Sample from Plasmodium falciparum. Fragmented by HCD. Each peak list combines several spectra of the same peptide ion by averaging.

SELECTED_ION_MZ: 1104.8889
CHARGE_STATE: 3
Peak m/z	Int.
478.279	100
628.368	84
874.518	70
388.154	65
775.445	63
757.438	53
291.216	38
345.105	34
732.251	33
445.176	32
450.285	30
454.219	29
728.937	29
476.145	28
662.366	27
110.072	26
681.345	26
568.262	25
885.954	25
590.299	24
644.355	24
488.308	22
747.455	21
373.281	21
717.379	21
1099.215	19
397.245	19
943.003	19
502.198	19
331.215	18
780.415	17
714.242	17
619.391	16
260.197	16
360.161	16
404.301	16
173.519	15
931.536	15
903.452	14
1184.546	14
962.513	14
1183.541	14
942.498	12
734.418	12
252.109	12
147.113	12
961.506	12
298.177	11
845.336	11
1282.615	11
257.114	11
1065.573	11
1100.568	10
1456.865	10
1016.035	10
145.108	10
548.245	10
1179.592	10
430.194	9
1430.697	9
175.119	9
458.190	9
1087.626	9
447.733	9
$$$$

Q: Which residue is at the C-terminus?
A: K (lysine).

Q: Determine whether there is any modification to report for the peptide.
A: Yes, an iTRAQ 4-plex tag on the N-terminus, carbamidomethylation on C20 and an iTRAQ 4-plex tag on K27.

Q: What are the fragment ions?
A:
| m/z | ion |
|---|---|
| 110.072 | H immonium |
| 145.108 | whole tag |
| 291.216 | y1 |
| 345.105 | internal DDN |
| 404.301 | y2 |
| 447.733 | b7++ |
| 454.219 | b3 |
| 478.279 | internal IINH |
| 568.262 | b4 |
| 590.299 | b10++ |
| 619.391 | y4 |
| 681.345 | b5 |
| 734.418 | y5 |
| 780.415 | b6 |
| 885.954 | b15++ |
| 942.498 | b16++ |
| 943.003 | b16++ M+1 |
| 1016.035 | b17++ |
| 1065.573 | b18++ |
| 1099.215 | parent-NH3+++ |
| 1100.568 | b19-NH3++ |
| 1179.592 | b10 |
| 1183.541 | y9 |
| 1184.546 | y9 M+1 |
| 1282.615 | y10 |

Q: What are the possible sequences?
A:
* [iTRAQ4plex]-GHDNIVNGLDIINHNLFVSC[Carbamidomethyl]SDDNTLK[iTRAQ4plex] (confidence 99%)